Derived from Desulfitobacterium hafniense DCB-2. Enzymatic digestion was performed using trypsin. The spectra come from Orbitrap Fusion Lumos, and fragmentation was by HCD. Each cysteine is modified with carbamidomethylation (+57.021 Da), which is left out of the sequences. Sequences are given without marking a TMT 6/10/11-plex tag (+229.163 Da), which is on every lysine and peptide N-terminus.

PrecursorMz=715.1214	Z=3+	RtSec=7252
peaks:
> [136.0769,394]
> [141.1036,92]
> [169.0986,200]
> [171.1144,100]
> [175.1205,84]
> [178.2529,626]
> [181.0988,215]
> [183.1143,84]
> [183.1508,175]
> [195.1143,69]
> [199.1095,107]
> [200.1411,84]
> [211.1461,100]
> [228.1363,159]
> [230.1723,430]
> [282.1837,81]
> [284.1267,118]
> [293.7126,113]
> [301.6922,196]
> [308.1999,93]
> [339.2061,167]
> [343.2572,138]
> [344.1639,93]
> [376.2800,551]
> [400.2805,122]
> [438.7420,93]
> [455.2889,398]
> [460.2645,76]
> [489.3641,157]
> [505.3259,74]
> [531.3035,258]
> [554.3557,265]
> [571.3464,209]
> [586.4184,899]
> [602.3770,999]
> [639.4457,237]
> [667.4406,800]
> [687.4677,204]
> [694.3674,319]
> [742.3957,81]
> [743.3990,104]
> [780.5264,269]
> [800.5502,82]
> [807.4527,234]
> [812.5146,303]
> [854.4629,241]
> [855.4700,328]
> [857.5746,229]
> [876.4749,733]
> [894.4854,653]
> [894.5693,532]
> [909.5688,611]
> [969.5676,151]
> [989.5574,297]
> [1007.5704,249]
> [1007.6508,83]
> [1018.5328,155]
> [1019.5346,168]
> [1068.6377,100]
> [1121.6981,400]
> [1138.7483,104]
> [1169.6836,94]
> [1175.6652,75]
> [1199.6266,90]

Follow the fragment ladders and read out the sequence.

For precursor m/z 715.1214 and charge 3+: neutral mass 2142.342 Da.

y series, read from the C-terminus, beginning at water plus a proton (19.018):
y1 376.2800: +357.2622 = K(+229.16)
y2 505.3259: +129.0459 = E
y3 602.3770: +97.0511 = P
y5 812.5146: +210.1376 = perhaps L/I + P (order unknown)
y6 909.5688: +97.0542 = P
From the final y ion to the full peptide (MH+): 1233.78 = residues not identified by this step

In the b series, reading runs from the N-terminus and begins at a proton (1.007):
b1 343.2572: +342.2499 = L/I with the terminal +229.16
b2 400.2805: +57.0233 = G
b4 554.3557: +154.0752 = perhaps G + P (order unknown)
b5 667.4406: +113.0849 = L/I
b6 780.5264: +113.0858 = L/I
b7 894.5693: +114.0429 = N
b8 1007.6508: +113.0815 = L/I
b9 1121.6981: +114.0473 = N

The complement of y 909.5688 lies 113.09 from b 1121.6981: L/I

Sequence with mass gaps: LG[154.0752 Da]LLNLNLP[210.1376 Da]PEK. Any L could be I.

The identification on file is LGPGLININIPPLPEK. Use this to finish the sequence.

- PG: calculated 154.074, observed 154.0752
- PL: calculated 210.137, observed 210.1376
Total: 2142.318 Da calculated, 2142.342 Da from the precursor.

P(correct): 0.99
Assigned peaks:
230.1723	tag ion
301.6922	y3++
308.1999	internal-IPP
343.2572	b1
376.2800	y1
400.2805	b2
455.2889	y6++
505.3259	y2
554.3557	b4
602.3770	y3
639.4457	a5
667.4406	b5
780.5264	b6
812.5146	y5
894.5693	b7
909.5688	y6
1007.6508	b8
1121.6981	b9